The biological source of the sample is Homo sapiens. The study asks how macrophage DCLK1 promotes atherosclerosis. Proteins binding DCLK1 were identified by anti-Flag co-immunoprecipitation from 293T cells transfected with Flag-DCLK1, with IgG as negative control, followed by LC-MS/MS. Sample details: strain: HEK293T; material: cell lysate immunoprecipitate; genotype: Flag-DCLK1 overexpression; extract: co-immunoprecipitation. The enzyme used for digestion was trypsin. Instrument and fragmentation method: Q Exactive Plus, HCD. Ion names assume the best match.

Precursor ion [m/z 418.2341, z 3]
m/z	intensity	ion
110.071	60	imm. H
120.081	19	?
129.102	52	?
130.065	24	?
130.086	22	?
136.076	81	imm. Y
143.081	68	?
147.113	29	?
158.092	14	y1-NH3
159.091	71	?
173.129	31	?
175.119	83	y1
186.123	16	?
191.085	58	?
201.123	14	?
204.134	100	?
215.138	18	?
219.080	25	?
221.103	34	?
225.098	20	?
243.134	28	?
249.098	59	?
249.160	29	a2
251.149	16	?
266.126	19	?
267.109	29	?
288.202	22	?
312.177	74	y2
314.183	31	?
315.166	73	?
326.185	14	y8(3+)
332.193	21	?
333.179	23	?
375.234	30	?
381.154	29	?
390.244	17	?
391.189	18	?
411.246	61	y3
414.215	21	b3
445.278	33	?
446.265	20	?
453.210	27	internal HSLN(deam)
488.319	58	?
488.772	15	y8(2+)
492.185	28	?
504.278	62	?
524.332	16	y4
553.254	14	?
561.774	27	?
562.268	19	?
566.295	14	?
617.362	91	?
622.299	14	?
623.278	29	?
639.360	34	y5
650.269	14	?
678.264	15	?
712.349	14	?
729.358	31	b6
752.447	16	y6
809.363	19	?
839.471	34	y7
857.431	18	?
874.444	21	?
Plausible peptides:
- YLHSLN(deam)IVHR - 90%
Elemental formula: C57H89N17O15
Error: +6.4 ppm
Bonds covered: 8 of 9
Protein match: Serine/threonine-protein kinase DCLK1 (DCLK1, O15075)
Measured neutral mass: 1251.680 Da